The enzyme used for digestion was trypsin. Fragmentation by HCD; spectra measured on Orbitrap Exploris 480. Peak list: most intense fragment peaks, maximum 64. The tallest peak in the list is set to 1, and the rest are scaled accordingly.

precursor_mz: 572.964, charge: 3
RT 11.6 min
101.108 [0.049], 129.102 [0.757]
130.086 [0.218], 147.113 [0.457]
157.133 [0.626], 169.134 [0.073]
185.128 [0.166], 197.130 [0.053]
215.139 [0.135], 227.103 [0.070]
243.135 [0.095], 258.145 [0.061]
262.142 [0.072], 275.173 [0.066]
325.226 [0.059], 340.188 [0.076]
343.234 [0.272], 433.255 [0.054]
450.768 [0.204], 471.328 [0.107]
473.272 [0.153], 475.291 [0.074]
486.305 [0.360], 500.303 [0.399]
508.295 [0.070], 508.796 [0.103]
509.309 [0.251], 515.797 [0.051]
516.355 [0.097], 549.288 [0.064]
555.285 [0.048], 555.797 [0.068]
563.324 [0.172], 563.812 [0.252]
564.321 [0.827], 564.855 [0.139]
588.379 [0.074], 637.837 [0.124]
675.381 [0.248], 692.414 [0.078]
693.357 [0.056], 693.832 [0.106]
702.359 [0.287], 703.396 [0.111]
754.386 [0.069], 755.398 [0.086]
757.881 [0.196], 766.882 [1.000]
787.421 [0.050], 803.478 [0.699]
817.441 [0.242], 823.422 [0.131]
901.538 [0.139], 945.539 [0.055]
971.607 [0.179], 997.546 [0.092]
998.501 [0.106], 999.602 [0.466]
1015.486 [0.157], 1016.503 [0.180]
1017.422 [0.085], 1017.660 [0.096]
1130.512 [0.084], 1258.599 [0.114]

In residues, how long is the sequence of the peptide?
It has 15 residues.

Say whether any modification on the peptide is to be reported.
No reportable modification.

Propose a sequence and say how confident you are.
ALEEAREESADLKQK 0.99

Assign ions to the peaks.
147.113 y1; 275.173 y2; 516.355 y4; 637.837 y11^2; 702.359 y12^2; 766.882 y13^2; 823.422 y14^2; 549.288 y14^3; 185.128 b2; 129.102 y1-18; 130.086 y1-17; 258.145 y2-17; 693.357 y12-18^2; 757.881 y13-18^2; 157.133 a2; 101.108 imm(K)
Apparently also in the isolation window: IYRLEKPVK, charge 2, m/z 573.36; its peaks: 343.234 y3; 433.255 b3; 471.328 y4; 675.381 b5; 803.478 b6; 999.602 b8